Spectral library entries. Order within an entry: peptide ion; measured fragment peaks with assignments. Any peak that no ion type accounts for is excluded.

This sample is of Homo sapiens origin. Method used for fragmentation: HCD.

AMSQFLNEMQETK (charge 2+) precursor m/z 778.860
(147.113, 5) y1
(175.090, 33) a2
(203.086, 36) b2
(216.099, 27) internal-SQ
(248.160, 26) y2
(290.119, 10) b3
(377.202, 12) y3
(400.167, 10) b4-H2O
(418.174, 9) b4
(505.261, 25) y4
(565.246, 23) b5
(625.302, 14) y10-H2O 2+
(636.304, 33) y5
(677.819, 38) y11 2+
(678.325, 40) b6
(765.351, 33) y6
(769.861, 24) prec-H2O 2+
(879.389, 100) y7
(904.387, 11) b8-NH3
(921.404, 9) b8
(992.476, 87) y8
(1139.540, 97) y9
(1354.639, 32) y11
Confidence in the match: secure

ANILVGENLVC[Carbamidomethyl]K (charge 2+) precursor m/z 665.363
(129.103, 14) y1-H2O
(130.087, 6) y1-NH3
(147.113, 15) y1
(169.061, 11) b2-NH3
(186.087, 100) b2
(199.180, 77) internal-IL-CO
(200.140, 7) internal-NI-CO
(227.175, 30) internal-IL
(228.134, 9) internal-NI
(271.176, 18) a3
(299.171, 68) b3
(307.143, 34) y2
(406.212, 13) y3
(412.256, 16) b4
(633.339, 8) y5
(819.402, 72) y7
(918.471, 58) y8
(1031.555, 34) y9
(1144.642, 6) y10
Confidence in the match: secure

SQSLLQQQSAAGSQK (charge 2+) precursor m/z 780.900
(199.071, 5) b2-NH3
(201.123, 12) internal-SL
(216.098, 61) b2
(242.149, 7) internal-LQ
(285.119, 43) b3-H2O
(303.130, 39) b3
(362.205, 6) y3
(370.208, 14) internal-LQQ
(388.218, 6) a4
(398.203, 54) b4-H2O
(416.214, 21) b4
(419.224, 38) y4
(490.262, 32) y5
(501.301, 6) a5
(511.289, 16) b5-H2O
(516.752, 5) y10 2+
(529.298, 14) b5
(561.301, 18) y6
(648.330, 48) y7
(758.377, 5) y8-H2O
(759.357, 21) y8-NH3
(776.387, 38) y8
(886.428, 6) y9-H2O
(887.424, 36) y9-NH3
(904.449, 56) y9
(1014.500, 6) y10-H2O
(1015.484, 46) y10-NH3
(1032.507, 100) y10
(1145.590, 97) y11
(1258.669, 24) y12
(1345.712, 55) y13
Confidence in the match: secure